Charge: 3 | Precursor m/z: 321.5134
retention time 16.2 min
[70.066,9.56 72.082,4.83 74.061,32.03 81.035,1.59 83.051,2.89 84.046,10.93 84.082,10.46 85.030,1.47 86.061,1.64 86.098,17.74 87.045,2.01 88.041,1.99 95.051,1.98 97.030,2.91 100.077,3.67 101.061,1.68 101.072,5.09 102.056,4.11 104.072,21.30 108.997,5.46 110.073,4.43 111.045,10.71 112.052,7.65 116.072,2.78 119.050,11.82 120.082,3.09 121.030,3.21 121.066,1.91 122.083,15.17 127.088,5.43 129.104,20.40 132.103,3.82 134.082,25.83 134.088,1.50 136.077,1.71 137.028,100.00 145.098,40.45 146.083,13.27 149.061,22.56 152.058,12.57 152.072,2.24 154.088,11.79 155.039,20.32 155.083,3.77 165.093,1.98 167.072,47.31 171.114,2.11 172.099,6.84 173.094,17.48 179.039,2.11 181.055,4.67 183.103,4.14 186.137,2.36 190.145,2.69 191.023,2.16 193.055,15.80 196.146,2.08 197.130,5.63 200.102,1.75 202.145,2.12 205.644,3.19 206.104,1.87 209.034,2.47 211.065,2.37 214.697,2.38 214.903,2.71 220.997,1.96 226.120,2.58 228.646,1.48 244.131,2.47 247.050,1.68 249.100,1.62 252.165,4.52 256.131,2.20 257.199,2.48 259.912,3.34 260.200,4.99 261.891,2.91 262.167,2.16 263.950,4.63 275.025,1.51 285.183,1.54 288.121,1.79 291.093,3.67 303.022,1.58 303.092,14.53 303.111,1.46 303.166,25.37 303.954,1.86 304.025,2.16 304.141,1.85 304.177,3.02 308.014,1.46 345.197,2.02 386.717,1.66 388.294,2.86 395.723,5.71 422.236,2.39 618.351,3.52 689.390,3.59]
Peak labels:
y1 132.103
y2 260.200
y3 388.294
y4^2 252.165
y5 618.351
y6 689.390
y6^2 345.197
y7^2 395.723
b2 173.094
y3-17^2 186.137
y7-18^2 386.717
y8-18^2 422.236
b2-18 155.083
b3-18 256.131
a1 74.061
a2 145.098
int ATA-18 226.120
int ATA 244.131
int TAD 288.121
Imm-K-17 84.082
Imm-L/I 86.098
Imm-D 88.041
Call: TATADDKKL [firm]
Molecular formula: C40H71N11O16
Precursor mass error: +10.7 ppm
Cleavages seen: 7 of 8
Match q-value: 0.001
Precursor neutral mass: 961.518 Da
Stretches of unproven order: T1-A2

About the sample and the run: The analysed material came from Homo sapiens. Conditions of this sample: strain: HAP1; material: cultured cells; extract: HLA class I immunopeptides (W6/32 immunoprecipitation). Note that the peptides were measured with no protease digestion. Setup: Q Exactive HF, HCD.